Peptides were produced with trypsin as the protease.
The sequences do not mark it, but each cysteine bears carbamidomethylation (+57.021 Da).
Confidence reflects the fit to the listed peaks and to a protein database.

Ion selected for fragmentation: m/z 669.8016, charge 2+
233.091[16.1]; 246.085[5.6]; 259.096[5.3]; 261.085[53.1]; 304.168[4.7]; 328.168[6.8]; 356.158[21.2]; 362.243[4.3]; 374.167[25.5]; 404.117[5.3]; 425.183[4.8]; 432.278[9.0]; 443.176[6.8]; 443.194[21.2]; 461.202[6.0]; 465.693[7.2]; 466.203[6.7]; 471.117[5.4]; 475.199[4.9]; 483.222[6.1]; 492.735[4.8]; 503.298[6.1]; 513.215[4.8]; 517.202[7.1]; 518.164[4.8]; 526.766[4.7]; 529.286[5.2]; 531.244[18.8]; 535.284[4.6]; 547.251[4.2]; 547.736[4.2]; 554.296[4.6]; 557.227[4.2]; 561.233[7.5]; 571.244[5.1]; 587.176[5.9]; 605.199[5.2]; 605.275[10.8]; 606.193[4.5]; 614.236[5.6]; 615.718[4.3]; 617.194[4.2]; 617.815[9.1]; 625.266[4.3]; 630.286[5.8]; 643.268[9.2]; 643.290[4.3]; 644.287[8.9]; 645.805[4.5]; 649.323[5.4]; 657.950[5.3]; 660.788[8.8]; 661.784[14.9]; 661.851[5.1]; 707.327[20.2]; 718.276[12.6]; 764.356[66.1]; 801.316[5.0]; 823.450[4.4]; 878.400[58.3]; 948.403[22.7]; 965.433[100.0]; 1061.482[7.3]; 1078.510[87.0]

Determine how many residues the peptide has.
Length: 12 residues.

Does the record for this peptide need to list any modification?
Negative.

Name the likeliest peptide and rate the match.
1) EMISNGCDAITK	99%

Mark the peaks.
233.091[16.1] a2; 246.085[5.6] unassigned; 259.096[5.3] unassigned; 261.085[53.1] b2; 304.168[4.7] unassigned; 328.168[6.8] unassigned; 356.158[21.2] b3-H2O; 362.243[4.3] unassigned; 374.167[25.5] b3; 404.117[5.3] int(GCDA); 425.183[4.8] unassigned; 432.278[9.0] y4; 443.176[6.8] unassigned; 443.194[21.2] b4-H2O; 461.202[6.0] b4; 465.693[7.2] unassigned; 466.203[6.7] unassigned; 471.117[5.4] unassigned; 475.199[4.9] unassigned; 483.222[6.1] y9++; 492.735[4.8] unassigned; 503.298[6.1] unassigned; 513.215[4.8] unassigned; 517.202[7.1] unassigned; 518.164[4.8] unassigned; 526.766[4.7] unassigned; 529.286[5.2] y5-H2O; 531.244[18.8] y10-NH3++; 535.284[4.6] unassigned; 547.251[4.2] unassigned; 547.736[4.2] unassigned; 554.296[4.6] unassigned; 557.227[4.2] b5-H2O; 561.233[7.5] unassigned; 571.244[5.1] unassigned; 587.176[5.9] unassigned; 605.199[5.2] unassigned; 605.275[10.8] y11++; 606.193[4.5] unassigned; 614.236[5.6] unassigned; 615.718[4.3] unassigned; 617.194[4.2] unassigned; 617.815[9.1] unassigned; 625.266[4.3] unassigned; 630.286[5.8] unassigned; 643.268[9.2] unassigned; 643.290[4.3] unassigned; 644.287[8.9] unassigned; 645.805[4.5] unassigned; 649.323[5.4] unassigned; 657.950[5.3] unassigned; 660.788[8.8] prec-H2O++; 661.784[14.9] unassigned; 661.851[5.1] unassigned; 707.327[20.2] y6; 718.276[12.6] unassigned; 764.356[66.1] y7; 801.316[5.0] unassigned; 823.450[4.4] unassigned; 878.400[58.3] y8; 948.403[22.7] y9-NH3; 965.433[100.0] y9; 1061.482[7.3] y10-NH3; 1078.510[87.0] y10

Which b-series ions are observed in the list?
b2, b3 and b4.

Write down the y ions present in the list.
y4, y6, y7, y8, y9, y10 and y11.

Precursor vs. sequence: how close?
The calculated m/z equals 669.8050; accordingly, the error equals -5.1 ppm.

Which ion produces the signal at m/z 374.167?
m/z 374.167 = b3; the first 3 residues (EMI), charge 1+.